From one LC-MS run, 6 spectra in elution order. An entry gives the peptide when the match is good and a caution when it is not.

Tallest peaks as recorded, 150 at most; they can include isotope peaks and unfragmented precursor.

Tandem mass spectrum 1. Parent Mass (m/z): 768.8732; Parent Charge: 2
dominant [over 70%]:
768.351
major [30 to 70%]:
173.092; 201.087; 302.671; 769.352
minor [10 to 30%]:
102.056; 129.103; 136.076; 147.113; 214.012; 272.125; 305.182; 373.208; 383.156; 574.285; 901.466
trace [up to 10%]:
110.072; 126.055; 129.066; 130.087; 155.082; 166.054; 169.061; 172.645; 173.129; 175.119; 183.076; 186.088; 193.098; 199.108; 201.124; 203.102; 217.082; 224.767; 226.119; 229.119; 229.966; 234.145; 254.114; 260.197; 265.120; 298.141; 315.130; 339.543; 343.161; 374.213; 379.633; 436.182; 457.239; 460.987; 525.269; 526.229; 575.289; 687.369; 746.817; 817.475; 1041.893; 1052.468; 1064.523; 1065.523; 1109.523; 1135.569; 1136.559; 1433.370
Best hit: EAAEAYDVLSNPEK as its M+1 isotope
Match probability: 99%
Mods: none; Calculated monoisotopic mass: 1534.7151 Da
Labelled peaks:
m/z 147.113: y1 +K
m/z 373.208: y3 +PE
m/z 574.285: y5 +SN
m/z 687.369: y6 +L
m/z 901.466: y8 +DV
m/z 1064.523: y9 +Y
m/z 1135.569: y10 +A
m/z 201.087: b2 +EA
m/z 272.125: b3 +A
m/z 129.103: y1-18
m/z 130.087: y1-17
m/z 183.076: b2-18
m/z 254.114: b3-18
m/z 383.156: b4-18
m/z 102.056: a1
m/z 173.092: a2
m/z 173.129: int. LS-28
m/z 201.124: int. LS
m/z 343.161: int. AAEA
m/z 136.076: immonium Y
m/z 374.213: y3 M+1
m/z 575.289: y5 M+1
m/z 1065.523: y9 M+1

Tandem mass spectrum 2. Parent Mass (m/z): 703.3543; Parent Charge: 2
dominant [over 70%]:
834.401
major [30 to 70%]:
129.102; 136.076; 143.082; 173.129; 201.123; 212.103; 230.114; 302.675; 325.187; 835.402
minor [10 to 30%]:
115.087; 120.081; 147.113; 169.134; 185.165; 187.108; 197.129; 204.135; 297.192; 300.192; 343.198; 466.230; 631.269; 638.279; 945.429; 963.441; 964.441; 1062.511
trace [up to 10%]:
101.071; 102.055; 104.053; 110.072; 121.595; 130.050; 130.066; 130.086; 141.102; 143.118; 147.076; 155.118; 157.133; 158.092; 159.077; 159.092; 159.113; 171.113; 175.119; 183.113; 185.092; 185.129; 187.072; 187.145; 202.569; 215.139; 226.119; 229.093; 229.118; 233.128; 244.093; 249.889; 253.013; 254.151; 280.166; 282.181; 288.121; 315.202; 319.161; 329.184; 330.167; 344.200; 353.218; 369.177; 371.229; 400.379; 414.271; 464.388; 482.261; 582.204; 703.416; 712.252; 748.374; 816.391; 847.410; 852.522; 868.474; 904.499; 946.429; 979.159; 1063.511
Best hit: AASLVEPVGDFDGK as its M+1 isotope
Match probability: 99%
Mods: none; Calculated monoisotopic mass: 1403.6933 Da
Labelled peaks:
m/z 147.113: y1 +K
m/z 204.135: y2 +G
m/z 319.161: y3 +D
m/z 466.230: y4 +F
m/z 638.279: y6 +GD
m/z 369.177: y7(2+) +V
m/z 834.401: y8 +P
m/z 963.441: y9 +E
m/z 1062.511: y10 +V
m/z 143.082: b2 +AA
m/z 230.114: b3 +S
m/z 343.198: b4 +L
m/z 129.102: y1-18
m/z 130.086: y1-17
m/z 187.108: y2-17
m/z 816.391: y8-18
m/z 945.429: y9-18
m/z 212.103: b3-18
m/z 325.187: b4-18
m/z 115.087: a2
m/z 315.202: a4
m/z 159.077: int. AS
m/z 169.134: int. PV-28
m/z 173.129: int. SL-28
m/z 183.113: int. SL-18
m/z 197.129: int. PV
m/z 201.123: int. SL
m/z 229.118: int. VE
m/z 254.151: int. PVG
m/z 282.181: int. SLV-18
m/z 300.192: int. SLV
m/z 371.229: int. ASLV
m/z 631.269: int. PVGDFD
m/z 102.055: immonium E
m/z 120.081: immonium F
m/z 344.200: b4 M+1
m/z 835.402: y8 M+1
m/z 946.429: y9-18 M+1
m/z 964.441: y9 M+1
m/z 1063.511: y10 M+1

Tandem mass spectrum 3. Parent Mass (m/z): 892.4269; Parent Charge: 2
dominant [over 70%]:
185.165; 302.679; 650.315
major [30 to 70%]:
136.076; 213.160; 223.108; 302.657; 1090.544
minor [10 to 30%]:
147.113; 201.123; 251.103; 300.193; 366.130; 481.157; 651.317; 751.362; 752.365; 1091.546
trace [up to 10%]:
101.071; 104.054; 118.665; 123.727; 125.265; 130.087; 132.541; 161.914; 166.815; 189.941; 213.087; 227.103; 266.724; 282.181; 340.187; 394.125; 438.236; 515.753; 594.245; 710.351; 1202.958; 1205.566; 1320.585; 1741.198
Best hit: VLSYDDPELTPDYQK as its M+1 isotope
Match probability: 99%
Mods: none; Calculated monoisotopic mass: 1781.8360 Da
Labelled peaks:
m/z 147.113: y1 +K
m/z 438.236: y3 +YQ
m/z 650.315: y5 +PD
m/z 751.362: y6 +T
m/z 1090.544: y9 +PEL
m/z 1205.566: y10 +D
m/z 1320.585: y11 +D
m/z 213.160: b2 +VL
m/z 300.193: b3 +S
m/z 130.087: y1-17
m/z 282.181: b3-18
m/z 185.165: a2
m/z 201.123: int. LS
m/z 213.087: int. DP
m/z 223.108: int. SY-28
m/z 227.103: int. PE
m/z 251.103: int. SY
m/z 340.187: int. PEL
m/z 366.130: int. SYD
m/z 394.125: int. YDD
m/z 481.157: int. SYDD
m/z 101.071: immonium Q
m/z 136.076: immonium Y
m/z 651.317: y5 M+1
m/z 752.365: y6 M+1
m/z 1091.546: y9 M+1

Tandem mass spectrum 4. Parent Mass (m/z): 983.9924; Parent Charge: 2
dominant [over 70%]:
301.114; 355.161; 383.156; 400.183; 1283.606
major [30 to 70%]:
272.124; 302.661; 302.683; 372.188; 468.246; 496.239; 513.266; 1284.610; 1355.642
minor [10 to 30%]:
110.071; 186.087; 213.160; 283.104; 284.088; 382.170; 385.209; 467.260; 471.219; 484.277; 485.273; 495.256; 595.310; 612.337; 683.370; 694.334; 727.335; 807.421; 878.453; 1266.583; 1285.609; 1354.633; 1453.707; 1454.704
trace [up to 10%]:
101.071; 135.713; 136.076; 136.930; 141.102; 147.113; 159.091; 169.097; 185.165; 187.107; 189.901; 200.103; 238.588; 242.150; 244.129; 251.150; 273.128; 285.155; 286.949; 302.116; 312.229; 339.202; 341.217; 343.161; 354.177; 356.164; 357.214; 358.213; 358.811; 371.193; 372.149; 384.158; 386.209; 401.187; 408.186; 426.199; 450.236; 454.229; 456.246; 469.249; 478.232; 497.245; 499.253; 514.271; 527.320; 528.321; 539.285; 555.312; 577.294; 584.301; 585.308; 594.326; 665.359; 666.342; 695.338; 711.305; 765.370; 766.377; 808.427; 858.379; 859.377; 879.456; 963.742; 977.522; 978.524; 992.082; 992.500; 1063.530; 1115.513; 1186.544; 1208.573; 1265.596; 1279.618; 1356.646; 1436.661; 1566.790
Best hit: GINDIGISFEEEVSLESK as its M+1 isotope
Match probability: 65%
Alternatives: none of these, probability 35%
Labelled peaks:
m/z 147.113: y1 +K
m/z 1283.606: y11
m/z 1453.707: y13 +GI
m/z 1566.790: y14 +I
m/z 285.155: b3 +GIN
m/z 400.183: b4 +D
m/z 513.266: b5 +I
m/z 683.370: b7 +GI
m/z 1265.596: y11-18
m/z 1266.583: y11-17
m/z 382.170: b4-18
m/z 383.156: b4-17
m/z 495.256: b5-18
m/z 496.239: b5-17
m/z 665.359: b7-18
m/z 666.342: b7-17
m/z 372.188: a4
m/z 485.273: a5
m/z 343.161: int. IND
m/z 456.246: int. INDI
m/z 384.158: b4-17 M+1
m/z 401.187: b4 M+1
m/z 497.245: b5-17 M+1
m/z 514.271: b5 M+1
m/z 1284.610: y11 M+1
m/z 1285.609: y11 M+2
m/z 1454.704: y13 M+1

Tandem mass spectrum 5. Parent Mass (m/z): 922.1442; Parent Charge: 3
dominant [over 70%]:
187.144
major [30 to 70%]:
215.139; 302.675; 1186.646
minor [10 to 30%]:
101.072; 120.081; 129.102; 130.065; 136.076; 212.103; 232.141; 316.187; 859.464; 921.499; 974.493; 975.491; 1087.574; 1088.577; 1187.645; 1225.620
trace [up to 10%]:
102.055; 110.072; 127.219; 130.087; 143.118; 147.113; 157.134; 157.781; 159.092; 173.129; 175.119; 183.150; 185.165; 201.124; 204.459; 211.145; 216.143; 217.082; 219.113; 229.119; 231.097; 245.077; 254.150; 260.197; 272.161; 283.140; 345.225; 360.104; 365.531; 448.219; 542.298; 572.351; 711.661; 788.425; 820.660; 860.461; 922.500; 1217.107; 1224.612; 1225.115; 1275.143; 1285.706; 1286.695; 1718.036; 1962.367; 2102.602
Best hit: TITPNAQSVEHNWVVIDATDQVLGR as its M+1 isotope
Match probability: 99%
Mods: none; Calculated monoisotopic mass: 2762.3988 Da
Labelled peaks:
m/z 175.119: y1 +R
m/z 232.141: y2 +G
m/z 345.225: y3 +L
m/z 572.351: y5 +QV
m/z 788.425: y7 +TD
m/z 859.464: y8 +A
m/z 974.493: y9 +D
m/z 1087.574: y10 +I
m/z 1186.646: y11 +V
m/z 1285.706: y12 +V
m/z 1224.612: y22(2+)
m/z 1275.143: y23(2+) +T
m/z 215.139: b2 +TI
m/z 316.187: b3 +T
m/z 187.144: a2
m/z 201.124: int. VE-28
m/z 212.103: int. PN
m/z 217.082: int. TD
m/z 229.119: int. VE
m/z 283.140: int. PNA
m/z 101.072: immonium Q
m/z 102.055: immonium E
m/z 110.072: immonium H
m/z 159.092: immonium W
m/z 216.143: b2 M+1
m/z 860.461: y8 M+1
m/z 975.491: y9 M+1
m/z 1088.577: y10 M+1
m/z 1187.645: y11 M+1
m/z 1225.115: y22(2+) M+1
m/z 1225.620: y22(2+) M+2

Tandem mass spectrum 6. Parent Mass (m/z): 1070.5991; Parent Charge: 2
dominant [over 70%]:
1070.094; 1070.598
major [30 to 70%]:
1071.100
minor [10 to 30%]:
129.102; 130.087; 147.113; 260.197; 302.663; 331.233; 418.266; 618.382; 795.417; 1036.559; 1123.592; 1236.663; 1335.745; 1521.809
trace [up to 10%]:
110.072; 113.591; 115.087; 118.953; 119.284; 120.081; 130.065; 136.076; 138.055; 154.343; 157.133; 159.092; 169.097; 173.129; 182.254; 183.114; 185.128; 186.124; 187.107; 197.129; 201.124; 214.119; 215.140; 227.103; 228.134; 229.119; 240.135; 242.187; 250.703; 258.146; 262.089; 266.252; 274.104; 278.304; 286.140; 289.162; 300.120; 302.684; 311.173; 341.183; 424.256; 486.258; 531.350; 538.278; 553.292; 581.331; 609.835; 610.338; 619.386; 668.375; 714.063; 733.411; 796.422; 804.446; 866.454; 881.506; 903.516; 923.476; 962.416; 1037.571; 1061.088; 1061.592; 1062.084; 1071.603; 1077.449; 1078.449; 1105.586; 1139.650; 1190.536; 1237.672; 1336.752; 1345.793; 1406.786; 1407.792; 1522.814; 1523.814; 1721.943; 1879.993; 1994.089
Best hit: RYFATGIAGLSVVADSLSAIK as its M+1 isotope
Match probability: 98%
Mods: none; Calculated monoisotopic mass: 2138.1736 Da
Labelled peaks:
m/z 147.113: y1 +K
m/z 260.197: y2 +I
m/z 331.233: y3 +A
m/z 418.266: y4 +S
m/z 531.350: y5 +L
m/z 618.382: y6 +S
m/z 733.411: y7 +D
m/z 804.446: y8 +A
m/z 903.516: y9 +V
m/z 538.278: b4
m/z 1335.745: b13
m/z 668.375: b13(2+)
m/z 1406.786: b14 +A
m/z 1521.809: b15 +D
m/z 1879.993: b19
m/z 129.102: y1-18
m/z 130.087: y1-17
m/z 242.187: y2-18
m/z 609.835: b12-18(2+)
m/z 1061.088: precursor-18(2+)
m/z 1070.094: precursor(2+)
m/z 157.133: int. IA-28
m/z 169.097: int. SV-18
m/z 173.129: int. LS-28
m/z 183.114: int. LS-18
m/z 185.128: int. IA
m/z 187.107: int. SV
m/z 201.124: int. LS
m/z 240.135: int. GLS-18
m/z 258.146: int. GLS
m/z 274.104: int. ADS
m/z 286.140: int. VAD
m/z 120.081: immonium F
m/z 136.076: immonium Y
m/z 610.338: b12-18(2+) M+1
m/z 619.386: y6 M+1
m/z 1061.592: precursor-18(2+) M+1
m/z 1062.084: precursor-18(2+) M+2
m/z 1070.598: precursor(2+) M+1
m/z 1071.100: precursor(2+) M+2
m/z 1071.603: precursor(2+) M+3
m/z 1336.752: b13 M+1
m/z 1407.792: b14 M+1
m/z 1522.814: b15 M+1
m/z 1523.814: b15 M+2

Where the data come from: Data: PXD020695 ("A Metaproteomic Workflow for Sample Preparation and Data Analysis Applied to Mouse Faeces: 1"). Methodological study of metaproteomics on mouse faeces, assessing sample preparation (with or without low speed centrifugation to remove debris) and data analysis strategies such as metagenome-derived versus single-organism databases and one- versus two-step searches. Metaproteome results are compared with metagenome taxonomy and function. Sample details: organism: mouse gut metagenome; material: faeces. Cleaved with trypsin. Setup: Q Exactive HF, HCD.